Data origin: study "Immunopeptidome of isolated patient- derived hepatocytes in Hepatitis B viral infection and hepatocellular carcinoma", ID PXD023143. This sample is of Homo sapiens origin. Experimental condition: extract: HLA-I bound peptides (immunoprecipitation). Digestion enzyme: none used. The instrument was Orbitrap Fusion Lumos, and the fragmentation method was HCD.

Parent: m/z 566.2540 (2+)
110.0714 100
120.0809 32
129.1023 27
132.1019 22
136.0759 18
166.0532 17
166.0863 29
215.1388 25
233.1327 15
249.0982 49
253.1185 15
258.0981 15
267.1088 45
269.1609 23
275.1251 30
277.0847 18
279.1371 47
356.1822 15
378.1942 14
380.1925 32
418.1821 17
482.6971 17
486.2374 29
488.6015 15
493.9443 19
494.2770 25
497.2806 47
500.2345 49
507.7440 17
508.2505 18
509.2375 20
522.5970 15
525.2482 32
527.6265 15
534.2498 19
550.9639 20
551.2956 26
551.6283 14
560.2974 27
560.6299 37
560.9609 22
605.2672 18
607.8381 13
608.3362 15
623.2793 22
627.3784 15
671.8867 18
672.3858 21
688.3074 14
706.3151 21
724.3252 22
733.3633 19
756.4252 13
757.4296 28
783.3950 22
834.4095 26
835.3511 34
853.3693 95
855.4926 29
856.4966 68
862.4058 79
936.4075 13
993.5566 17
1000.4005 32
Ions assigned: y1 +I at 132.1019; y2 +M[Oxidation] at 279.1371; b2 +EH at 267.1088; b3 +I at 380.1925; b4 +Q at 508.2505; b5 +D at 623.2793; b6 +T at 724.3252; b7 +E at 853.3693; b8 +M[Oxidation] at 1000.4005; y2-CH4SO at 215.1388; b2-H2O at 249.0982; b5-H2O at 605.2672; b6-H2O at 706.3151; b7-H2O at 835.3511; b7-H2O++ at 418.1821; b8-CH4SO at 936.4075; precursor-CH4SO++ at 534.2498; Imm-H at 110.0714
What it could be:
  EHIQDTEM[Oxidation]I 0.99
Modified residues: oxidation on M8
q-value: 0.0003
Protein match: Rhotekin (RTKN, Q9BST9)
Residues: 157-165
Observed mass: 1130.493 Da